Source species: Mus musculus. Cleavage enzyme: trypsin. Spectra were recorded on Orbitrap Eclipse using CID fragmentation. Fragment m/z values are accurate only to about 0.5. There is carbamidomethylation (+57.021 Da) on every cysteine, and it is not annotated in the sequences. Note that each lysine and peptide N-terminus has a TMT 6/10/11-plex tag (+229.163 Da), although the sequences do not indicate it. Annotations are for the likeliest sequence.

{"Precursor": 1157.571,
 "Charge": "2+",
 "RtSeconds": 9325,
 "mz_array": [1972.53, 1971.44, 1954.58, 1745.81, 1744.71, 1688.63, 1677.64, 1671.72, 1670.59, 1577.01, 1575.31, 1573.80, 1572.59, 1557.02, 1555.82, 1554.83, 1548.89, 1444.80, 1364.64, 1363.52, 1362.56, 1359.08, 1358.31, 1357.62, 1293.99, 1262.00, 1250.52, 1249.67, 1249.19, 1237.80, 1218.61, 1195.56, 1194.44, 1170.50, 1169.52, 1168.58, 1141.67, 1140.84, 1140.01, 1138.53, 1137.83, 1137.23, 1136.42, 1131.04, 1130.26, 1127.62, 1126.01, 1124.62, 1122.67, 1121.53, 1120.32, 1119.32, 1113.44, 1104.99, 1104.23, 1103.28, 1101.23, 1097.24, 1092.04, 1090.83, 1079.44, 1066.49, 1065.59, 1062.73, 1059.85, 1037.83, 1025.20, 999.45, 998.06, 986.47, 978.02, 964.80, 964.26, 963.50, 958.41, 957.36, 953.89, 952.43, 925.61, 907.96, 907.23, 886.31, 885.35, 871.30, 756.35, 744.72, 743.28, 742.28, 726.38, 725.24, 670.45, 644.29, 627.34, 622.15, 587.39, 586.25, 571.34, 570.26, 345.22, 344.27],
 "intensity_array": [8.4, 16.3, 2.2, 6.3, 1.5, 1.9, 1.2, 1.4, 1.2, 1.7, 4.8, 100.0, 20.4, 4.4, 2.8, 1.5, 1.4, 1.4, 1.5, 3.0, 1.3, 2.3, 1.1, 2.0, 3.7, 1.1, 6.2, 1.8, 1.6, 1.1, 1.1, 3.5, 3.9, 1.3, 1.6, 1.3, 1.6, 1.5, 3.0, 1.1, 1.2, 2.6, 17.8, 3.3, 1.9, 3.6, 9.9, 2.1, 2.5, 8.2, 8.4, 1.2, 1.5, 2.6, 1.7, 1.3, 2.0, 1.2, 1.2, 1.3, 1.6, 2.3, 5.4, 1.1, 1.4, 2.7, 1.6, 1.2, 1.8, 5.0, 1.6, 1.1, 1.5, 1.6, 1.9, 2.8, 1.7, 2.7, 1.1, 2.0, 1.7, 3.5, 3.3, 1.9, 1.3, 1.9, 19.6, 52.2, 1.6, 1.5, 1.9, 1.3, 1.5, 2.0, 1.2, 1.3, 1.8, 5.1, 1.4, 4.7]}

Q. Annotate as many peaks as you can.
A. 344.27 b1 | 570.26 b3 | 571.34 b3+i | 622.15 y4 | 742.28 b5 | 743.28 b5+i | 952.43 b7 | 957.36 y7 | 958.41 y7+i | 1065.59 b8 | 1066.49 b8+i | 1120.32 y8 | 1194.44 b9 | 1195.56 b9+i | 1357.62 b10 | 1555.82 y12-NH3 | 1572.59 y12

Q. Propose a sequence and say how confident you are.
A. NPEGDPLLEYSTFNFWR
Conf.: almost certain
Alternative assignments: none close

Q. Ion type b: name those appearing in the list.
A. b1, b3, b5, b7, b8, b9 and b10.

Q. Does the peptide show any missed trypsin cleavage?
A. Zero missed sites.

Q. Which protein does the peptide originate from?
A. Protein AF1q (Mllt11, P97783), residues 60 to 76.